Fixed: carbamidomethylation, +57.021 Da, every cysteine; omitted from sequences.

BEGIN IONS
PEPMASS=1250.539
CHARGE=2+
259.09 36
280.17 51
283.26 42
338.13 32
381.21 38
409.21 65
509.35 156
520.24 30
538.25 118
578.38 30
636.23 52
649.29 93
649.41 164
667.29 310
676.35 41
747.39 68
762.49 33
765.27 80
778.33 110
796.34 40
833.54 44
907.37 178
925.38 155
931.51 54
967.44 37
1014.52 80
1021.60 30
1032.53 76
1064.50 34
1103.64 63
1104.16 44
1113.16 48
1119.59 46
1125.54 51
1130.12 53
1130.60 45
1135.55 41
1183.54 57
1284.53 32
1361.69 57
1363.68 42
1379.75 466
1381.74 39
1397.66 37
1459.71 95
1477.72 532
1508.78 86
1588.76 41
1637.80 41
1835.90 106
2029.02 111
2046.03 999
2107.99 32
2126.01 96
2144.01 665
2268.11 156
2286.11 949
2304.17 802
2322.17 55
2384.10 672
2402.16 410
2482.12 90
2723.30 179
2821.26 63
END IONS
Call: EEPLS(+79.97)EEEPCTSTAIAS(+79.97)PEK(+4.03)K(+4.03) - 0.99
Calculated mass: 2499.0617 Da; Matched intensity: 36%; Bonds covered: 10 of 20; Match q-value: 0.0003; From protein: Nucleolar protein 58 (NOP58, Q9Y2X3); Residues: 498-518; Observed mass: 2499.063 Da
Peaks accounted for:
- 2144.01: y(19)-H3PO4
- 1477.72: y(13)
- 1379.75: y(13)-H3PO4
- 667.29: b(6)-H3PO4
- 649.41: y(6)-H3PO4
- 509.35: y(4)
- 925.38: b(8)-H3PO4
- 538.25: b(5)-H3PO4
- 1459.71: y(13)-H2O
- 1508.78: y(14)-H3PO4
- 765.27: b(6)
- 747.39: y(6)
- 931.51: y(8)
- 636.23: b(5)
- 1119.59: y(10)
- 833.54: y(8)-H3PO4
- 283.26: y(2)
- 676.35: y(5)
- 1588.76: y(14)-H2O
- 796.34: b(7)-H3PO4
- 967.44: y(17)-H3PO4^2+
- 259.09: b(2)
- 762.49: y(7)-H3PO4
- 338.13: b(3)-H2O
- 578.38: y(5)-H3PO4

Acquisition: The sample under study is from Homo sapiens. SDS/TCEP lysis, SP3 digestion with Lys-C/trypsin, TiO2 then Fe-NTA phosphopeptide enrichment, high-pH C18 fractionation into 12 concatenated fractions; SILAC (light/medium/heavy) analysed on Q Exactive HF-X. Digestion enzyme: trypsin. MS instrument: Q Exactive HF-X. Multiply charged fragments may be listed at their singly charged m/z, since the data were charge-deconvoluted.